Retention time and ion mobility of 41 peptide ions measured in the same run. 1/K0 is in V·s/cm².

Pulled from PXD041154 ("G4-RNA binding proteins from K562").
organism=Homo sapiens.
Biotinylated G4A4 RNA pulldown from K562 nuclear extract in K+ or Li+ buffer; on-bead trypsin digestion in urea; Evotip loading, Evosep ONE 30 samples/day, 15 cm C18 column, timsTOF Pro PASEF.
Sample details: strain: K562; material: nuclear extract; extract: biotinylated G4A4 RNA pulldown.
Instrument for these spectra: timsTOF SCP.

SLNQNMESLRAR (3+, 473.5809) RT 16.8 min; 1/K0 = 0.775
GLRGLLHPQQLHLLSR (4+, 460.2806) RT 24.7 min; 1/K0 = 0.800
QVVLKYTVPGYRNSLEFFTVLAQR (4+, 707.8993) RT 39.7 min; 1/K0 = 0.932
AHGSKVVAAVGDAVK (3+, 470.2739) RT 13.7 min; 1/K0 = 0.805
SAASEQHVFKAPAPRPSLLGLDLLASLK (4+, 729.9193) RT 36.9 min; 1/K0 = 1.009
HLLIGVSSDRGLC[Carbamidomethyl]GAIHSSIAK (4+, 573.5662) RT 23.2 min; 1/K0 = 0.867
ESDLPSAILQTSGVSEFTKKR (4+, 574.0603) RT 30.5 min; 1/K0 = 0.832
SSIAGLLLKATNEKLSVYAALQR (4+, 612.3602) RT 39.6 min; 1/K0 = 0.857
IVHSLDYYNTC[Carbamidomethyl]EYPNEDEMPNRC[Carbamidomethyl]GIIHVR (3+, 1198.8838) RT 24.9 min; 1/K0 = 1.152
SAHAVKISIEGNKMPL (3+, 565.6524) RT 21.8 min; 1/K0 = 0.854
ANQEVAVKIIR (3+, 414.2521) RT 16.8 min; 1/K0 = 0.754
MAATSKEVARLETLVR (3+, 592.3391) RT 26.0 min; 1/K0 = 0.891
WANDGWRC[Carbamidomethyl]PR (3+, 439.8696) RT 17.9 min; 1/K0 = 0.730
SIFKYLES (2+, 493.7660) RT 30.8 min; 1/K0 = 0.823
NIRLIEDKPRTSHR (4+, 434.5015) RT 9.7 min; 1/K0 = 0.745
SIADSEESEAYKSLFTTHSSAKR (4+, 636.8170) RT 24.1 min; 1/K0 = 0.858
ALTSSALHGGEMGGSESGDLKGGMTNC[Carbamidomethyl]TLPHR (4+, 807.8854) RT 19.8 min; 1/K0 = 1.018
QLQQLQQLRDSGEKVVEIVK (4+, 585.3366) RT 30.1 min; 1/K0 = 0.846
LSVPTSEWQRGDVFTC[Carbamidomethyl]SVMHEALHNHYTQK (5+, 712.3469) RT 31.1 min; 1/K0 = 0.935
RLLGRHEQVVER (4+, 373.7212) RT 9.1 min; 1/K0 = 0.722
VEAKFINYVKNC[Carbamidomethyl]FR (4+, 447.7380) RT 28.8 min; 1/K0 = 0.781
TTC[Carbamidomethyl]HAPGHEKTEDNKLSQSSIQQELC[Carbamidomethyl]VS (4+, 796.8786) RT 19.1 min; 1/K0 = 0.863
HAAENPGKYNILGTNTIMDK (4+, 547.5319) RT 22.4 min; 1/K0 = 0.860
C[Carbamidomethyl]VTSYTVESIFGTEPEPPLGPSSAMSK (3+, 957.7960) RT 39.3 min; 1/K0 = 1.004
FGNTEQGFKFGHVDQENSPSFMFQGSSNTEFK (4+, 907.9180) RT 30.9 min; 1/K0 = 1.091
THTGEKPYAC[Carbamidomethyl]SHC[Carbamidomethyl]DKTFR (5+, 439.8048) RT 8.0 min; 1/K0 = 0.755
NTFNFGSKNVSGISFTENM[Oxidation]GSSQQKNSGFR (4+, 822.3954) RT 25.7 min; 1/K0 = 0.999
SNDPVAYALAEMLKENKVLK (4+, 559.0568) RT 40.9 min; 1/K0 = 0.841
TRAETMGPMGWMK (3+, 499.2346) RT 25.1 min; 1/K0 = 0.743
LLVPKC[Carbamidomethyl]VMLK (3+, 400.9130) RT 23.9 min; 1/K0 = 0.735
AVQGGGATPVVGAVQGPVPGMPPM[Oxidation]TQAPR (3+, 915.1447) RT 26.2 min; 1/K0 = 1.091
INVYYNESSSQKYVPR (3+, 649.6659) RT 20.1 min; 1/K0 = 0.913
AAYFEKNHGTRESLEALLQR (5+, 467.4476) RT 24.5 min; 1/K0 = 0.769
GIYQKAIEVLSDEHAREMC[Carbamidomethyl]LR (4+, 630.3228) RT 31.9 min; 1/K0 = 0.863
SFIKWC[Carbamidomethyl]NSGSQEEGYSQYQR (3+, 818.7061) RT 23.7 min; 1/K0 = 0.899
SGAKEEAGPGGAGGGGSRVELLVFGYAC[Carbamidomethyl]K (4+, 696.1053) RT 30.0 min; 1/K0 = 0.973
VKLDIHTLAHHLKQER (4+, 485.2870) RT 18.5 min; 1/K0 = 0.786
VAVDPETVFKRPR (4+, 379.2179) RT 20.2 min; 1/K0 = 0.699
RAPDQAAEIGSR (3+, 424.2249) RT 10.3 min; 1/K0 = 0.742
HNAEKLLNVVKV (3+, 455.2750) RT 20.4 min; 1/K0 = 0.738
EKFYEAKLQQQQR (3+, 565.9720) RT 14.0 min; 1/K0 = 0.832